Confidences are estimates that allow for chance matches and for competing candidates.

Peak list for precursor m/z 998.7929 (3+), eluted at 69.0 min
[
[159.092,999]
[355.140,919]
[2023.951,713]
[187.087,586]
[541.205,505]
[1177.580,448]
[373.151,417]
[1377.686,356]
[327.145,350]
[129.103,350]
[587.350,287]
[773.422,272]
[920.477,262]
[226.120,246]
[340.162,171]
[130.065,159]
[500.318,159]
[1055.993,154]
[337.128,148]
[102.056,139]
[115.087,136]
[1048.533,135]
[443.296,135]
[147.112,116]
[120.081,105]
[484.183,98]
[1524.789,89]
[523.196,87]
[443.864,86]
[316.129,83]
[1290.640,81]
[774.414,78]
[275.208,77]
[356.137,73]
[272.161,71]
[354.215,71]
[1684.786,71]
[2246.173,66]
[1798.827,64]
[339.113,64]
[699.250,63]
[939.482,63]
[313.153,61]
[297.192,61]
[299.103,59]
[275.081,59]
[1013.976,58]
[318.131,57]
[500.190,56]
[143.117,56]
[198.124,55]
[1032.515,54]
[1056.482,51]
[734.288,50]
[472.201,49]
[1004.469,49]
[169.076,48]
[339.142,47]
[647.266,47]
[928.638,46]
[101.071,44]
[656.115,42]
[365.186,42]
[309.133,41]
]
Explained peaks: 147.112 y1 +K | 275.208 y2 +K | 443.296 y4 +PA | 500.318 y5 +G | 587.350 y6 +S | 773.422 y8 +GE | 920.477 y9 +F | 1048.533 y10 +Q | 1177.580 y11 +E | 1377.686 y13 +SI | 1524.789 y14 +F | 1684.786 y15 +C(+57.02) | 1798.827 y16 +N | 2023.951 y18 +PQ | 1055.993 y19 2+ +S | 355.140 b3 +(-17.03)-QGW | 484.183 b4 +E | 541.205 b5 +G | 129.103 y1-H2O | 337.128 b3-H2O | 523.196 b5-H2O | 327.145 a3 | 198.124 internal PQ-CO | 226.120 internal PQ | 272.161 internal GLT | 275.081 internal NC(+57.02) | 297.192 internal PAK | 313.153 internal SPQ | 316.129 internal WE | 318.131 internal TES | 340.162 internal PQN | 354.215 internal GPAK | 373.151 internal GWE | 500.190 internal PQNC(+57.02) | 734.288 internal PQNC(+57.02)FS | 101.071 immonium Q | 102.056 immonium E | 120.081 immonium F | 159.092 immonium W
Top hit: (-17.03)-QGWEGLTESPQNC(+57.02)FSIEQFGESGPAKK - 99%
Mods: cyclisation to pyroglutamate on the N-terminus and carbamidomethylation on C13
Calculated mass: 2993.3502 Da
Precursor mass error: +2.2 ppm
Intensity explained: 80%
Backbone bonds with an ion: 18 of 26
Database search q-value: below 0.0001
Protein match: Transketolase (tkt, A0A0B7GWP7)
Measured neutral mass: 2993.357 Da
Stretches of unproven order: Q1-W3, L6-E8, P10-Q11, S15-I16, G20-E21, P24-A25

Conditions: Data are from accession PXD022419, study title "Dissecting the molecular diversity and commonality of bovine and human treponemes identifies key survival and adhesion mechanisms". Recorded for this sample: material: cell pellet. For digestion, trypsin was used. The data come from Q Exactive.